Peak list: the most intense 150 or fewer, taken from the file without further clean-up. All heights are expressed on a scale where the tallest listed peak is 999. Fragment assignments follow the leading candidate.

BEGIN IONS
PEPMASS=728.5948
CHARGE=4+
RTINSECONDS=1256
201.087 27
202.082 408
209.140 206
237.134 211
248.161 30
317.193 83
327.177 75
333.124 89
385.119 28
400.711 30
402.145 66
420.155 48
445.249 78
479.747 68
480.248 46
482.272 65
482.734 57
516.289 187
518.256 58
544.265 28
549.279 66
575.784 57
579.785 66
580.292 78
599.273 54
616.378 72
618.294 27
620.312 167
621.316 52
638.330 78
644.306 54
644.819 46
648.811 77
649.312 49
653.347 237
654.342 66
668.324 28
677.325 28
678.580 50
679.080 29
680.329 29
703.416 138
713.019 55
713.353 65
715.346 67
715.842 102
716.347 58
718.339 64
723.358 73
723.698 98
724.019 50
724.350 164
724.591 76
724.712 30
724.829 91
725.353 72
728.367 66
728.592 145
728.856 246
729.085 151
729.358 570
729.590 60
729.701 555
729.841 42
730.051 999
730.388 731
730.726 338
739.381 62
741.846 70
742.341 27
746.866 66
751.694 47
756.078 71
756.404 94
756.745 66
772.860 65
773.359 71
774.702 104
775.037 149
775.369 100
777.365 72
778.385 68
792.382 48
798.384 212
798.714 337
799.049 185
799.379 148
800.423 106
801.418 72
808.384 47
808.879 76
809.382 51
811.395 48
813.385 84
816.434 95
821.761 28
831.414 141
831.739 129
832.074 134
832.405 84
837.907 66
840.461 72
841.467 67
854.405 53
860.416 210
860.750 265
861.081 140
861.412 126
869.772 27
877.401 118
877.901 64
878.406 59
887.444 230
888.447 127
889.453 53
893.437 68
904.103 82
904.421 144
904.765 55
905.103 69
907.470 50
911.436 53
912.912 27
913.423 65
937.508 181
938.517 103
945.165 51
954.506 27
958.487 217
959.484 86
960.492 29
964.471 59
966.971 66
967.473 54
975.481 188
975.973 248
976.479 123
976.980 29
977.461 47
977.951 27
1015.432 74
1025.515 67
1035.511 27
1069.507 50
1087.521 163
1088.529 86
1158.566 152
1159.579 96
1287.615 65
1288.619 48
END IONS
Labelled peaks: y3 +AAR 317.193, y4 +Q 445.249, y5 +A 516.289, y6 +H 653.347, y6^2+ 327.177, y7 +F 800.423, y7^2+ 400.711, y8 +S 887.444, y9 +A 958.487, y9^2+ 479.747, y10 +E 1087.521, y10^2+ 544.265, y11 +A 1158.566, y11^2+ 579.785, y12 +E 1287.615, y12^2+ 644.306, y14^2+ +AA 715.346, y15^2+ +D 772.860, y16^2+ +A 808.384, y18^2+ +AV 893.437, y23^3+ 774.702, y24^3+ +A 798.384, y25^3+ +V 831.414, y26^3+ +S 860.416, y27^3+ +M 904.103, b2 +SN 202.082, b3 +M 333.124, b4 +S 420.155, b12^2+ 599.273, b13^2+ +V 648.811, b15^2+ +AD 741.846, b16^2+ +A 777.365, b18^2+ +AE 877.401, b19^2+ +A 912.912, y10-18 1069.507, y19-17^2+ 913.423, b4-18 402.145, b19-17^2+ 904.421, precursor-17^4+ 724.350, precursor^4+ 728.592, internal-AE 201.087, y9^2+ isotope 480.248, y11^2+ isotope 580.292, b13^2+ isotope 649.312, y14^2+ isotope 715.842, y14^2+ 2nd isotope 716.347, b15^2+ isotope 742.341, y15^2+ isotope 773.359, y23^3+ isotope 775.037, y23^3+ 2nd isotope 775.369, y24^3+ isotope 798.714, y24^3+ 2nd isotope 799.049, y24^3+ 3rd isotope 799.379, y16^2+ isotope 808.879, y16^2+ 2nd isotope 809.382, y26^3+ isotope 860.750, y26^3+ 2nd isotope 861.081, y26^3+ 3rd isotope 861.412, b18^2+ isotope 877.901, b18^2+ 2nd isotope 878.406, y8 isotope 888.447, y8 2nd isotope 889.453, y9 isotope 959.484, y9 2nd isotope 960.492, y10 isotope 1088.529, y11 isotope 1159.579, y12 isotope 1288.619
Top hit: SNMSVAADRHGAVADAAEAEASFHAQAAR
Probability: 0.99
Formula: C119H187N41O43S
Bond coverage: 21 of 28
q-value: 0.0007
Source protein: ASC-1 homology domain protein (CCNA_00804, A0A0H3C5L6)
Order not shown by the fragments: S1-N2, A7-G11, A27-R29

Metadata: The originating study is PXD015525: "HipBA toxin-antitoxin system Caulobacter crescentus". Organism(s): Caulobacter vibrioides NA1000. Sample details: strain: NA1000; material: cells; genotype: wild type; time: exponential phase; medium: PYE; extract: SCX fraction, IMAC phosphopeptide enrichment. The proteins underwent trypsin digestion. Spectra were recorded on Q Exactive using HCD fragmentation.